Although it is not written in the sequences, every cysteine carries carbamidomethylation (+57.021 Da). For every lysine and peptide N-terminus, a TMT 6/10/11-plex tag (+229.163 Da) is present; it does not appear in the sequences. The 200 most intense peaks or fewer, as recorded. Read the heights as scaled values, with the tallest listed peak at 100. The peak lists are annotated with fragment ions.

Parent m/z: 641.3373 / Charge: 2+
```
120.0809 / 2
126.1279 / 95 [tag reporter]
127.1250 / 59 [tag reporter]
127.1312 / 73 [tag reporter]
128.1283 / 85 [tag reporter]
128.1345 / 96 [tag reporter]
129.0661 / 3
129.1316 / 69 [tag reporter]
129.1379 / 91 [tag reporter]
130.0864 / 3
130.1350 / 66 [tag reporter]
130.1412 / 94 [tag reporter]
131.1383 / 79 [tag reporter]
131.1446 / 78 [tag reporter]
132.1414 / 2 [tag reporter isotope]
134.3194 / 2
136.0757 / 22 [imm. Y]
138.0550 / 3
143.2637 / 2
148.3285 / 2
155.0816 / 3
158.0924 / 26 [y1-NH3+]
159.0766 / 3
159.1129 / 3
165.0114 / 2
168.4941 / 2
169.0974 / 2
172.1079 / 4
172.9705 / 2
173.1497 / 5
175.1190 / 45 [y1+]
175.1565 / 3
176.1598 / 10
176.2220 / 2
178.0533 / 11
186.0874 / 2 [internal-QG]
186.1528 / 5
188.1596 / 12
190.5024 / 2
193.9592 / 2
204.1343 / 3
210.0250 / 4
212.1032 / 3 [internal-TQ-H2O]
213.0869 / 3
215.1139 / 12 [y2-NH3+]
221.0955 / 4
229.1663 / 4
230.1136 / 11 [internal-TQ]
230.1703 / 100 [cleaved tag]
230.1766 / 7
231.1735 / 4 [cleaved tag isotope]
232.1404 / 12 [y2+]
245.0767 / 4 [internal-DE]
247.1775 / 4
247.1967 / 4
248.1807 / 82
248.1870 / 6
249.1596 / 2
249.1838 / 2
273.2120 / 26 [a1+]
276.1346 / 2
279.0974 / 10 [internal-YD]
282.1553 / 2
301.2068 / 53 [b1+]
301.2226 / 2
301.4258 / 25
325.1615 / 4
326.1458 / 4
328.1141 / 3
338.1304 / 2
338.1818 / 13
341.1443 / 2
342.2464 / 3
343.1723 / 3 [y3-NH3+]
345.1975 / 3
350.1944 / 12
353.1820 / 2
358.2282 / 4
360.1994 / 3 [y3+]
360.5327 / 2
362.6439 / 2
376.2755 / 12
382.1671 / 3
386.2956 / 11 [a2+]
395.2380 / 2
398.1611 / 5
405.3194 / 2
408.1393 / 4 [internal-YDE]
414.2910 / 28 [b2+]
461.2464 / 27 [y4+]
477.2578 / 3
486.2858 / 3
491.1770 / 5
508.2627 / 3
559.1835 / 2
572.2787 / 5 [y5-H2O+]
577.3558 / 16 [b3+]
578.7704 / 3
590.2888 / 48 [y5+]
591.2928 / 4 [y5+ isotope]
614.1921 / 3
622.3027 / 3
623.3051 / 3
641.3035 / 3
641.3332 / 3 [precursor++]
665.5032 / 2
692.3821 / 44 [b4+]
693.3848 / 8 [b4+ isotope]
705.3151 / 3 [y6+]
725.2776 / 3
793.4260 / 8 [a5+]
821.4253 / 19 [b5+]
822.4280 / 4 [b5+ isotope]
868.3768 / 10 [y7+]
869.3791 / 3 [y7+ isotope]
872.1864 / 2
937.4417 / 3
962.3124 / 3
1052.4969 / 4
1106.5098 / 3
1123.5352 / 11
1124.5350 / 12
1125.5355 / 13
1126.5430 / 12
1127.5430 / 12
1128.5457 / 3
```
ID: AIYDETQGR
Estimated probability: 99%
Runners-up: n/a
Mods: only the fixed ones
Backbone bonds with an ion: 8 of 8
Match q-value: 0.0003
From protein: Structural maintenance of chromosomes flexible hinge domain-containing protein 1 (Smchd1, Q6P5D8)
Organism: Mus musculus
Order not shown by the fragments: none

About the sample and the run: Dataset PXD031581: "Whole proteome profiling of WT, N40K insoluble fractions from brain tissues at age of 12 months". Source species: Mus musculus. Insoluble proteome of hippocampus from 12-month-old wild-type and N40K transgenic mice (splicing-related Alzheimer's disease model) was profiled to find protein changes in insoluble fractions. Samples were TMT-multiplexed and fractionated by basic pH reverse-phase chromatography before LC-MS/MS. Conditions of this sample: run type: fraction series; material: hippocampus; time: 12 months of age; extract: RIPA-insoluble fraction (8 M urea, 2% SDS); tmt mix: wild type and N40K transgenic; fraction: 29. Proteins were cut into peptides with trypsin. Measured on Q Exactive HF (HCD).